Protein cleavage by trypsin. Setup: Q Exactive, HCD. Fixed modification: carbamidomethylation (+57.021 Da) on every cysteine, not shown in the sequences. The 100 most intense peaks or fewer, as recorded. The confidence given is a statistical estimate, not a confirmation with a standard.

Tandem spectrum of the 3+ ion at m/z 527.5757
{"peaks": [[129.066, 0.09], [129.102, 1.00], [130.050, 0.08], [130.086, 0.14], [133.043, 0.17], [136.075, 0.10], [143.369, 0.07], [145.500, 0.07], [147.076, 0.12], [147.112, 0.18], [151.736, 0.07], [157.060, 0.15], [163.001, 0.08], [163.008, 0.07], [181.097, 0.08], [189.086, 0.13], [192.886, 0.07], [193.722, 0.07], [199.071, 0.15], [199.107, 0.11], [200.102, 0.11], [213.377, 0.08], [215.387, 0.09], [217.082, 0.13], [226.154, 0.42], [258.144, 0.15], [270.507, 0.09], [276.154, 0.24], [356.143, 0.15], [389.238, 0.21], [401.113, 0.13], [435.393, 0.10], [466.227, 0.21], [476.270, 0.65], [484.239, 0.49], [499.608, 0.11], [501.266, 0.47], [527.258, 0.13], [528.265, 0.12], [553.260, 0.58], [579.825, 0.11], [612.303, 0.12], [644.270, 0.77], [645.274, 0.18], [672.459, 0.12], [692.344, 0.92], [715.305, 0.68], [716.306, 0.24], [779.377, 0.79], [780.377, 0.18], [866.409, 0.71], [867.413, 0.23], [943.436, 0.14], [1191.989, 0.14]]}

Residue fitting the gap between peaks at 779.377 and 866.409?
That is a gap of 87.032, so it matches serine (S) (residue mass 87.032).

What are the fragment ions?
147.112 y1, 276.154 y2, 389.238 y3, 476.270 y4, 692.344 y6, 779.377 y7, 866.409 y8, 226.154 b2, 484.239 b4, 644.270 b5, 715.305 b6, 129.102 y1-H2O, 130.086 y1-NH3, 258.144 y2-H2O, 466.227 b4-H2O, 189.086 internal SE-CO, 199.071 internal SE-H2O, 217.082 internal SE, 356.143 internal PEE, 133.043 imm. C(cam), 645.274 b5 M+1, 716.306 b6 M+1, 780.377 y7 M+1, 867.413 y8 M+1

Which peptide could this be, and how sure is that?
KPEECASSSESIEK
Match probability: 99%
Alternatives: nothing close

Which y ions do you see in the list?
y1, y2, y3, y4, y6, y7 and y8.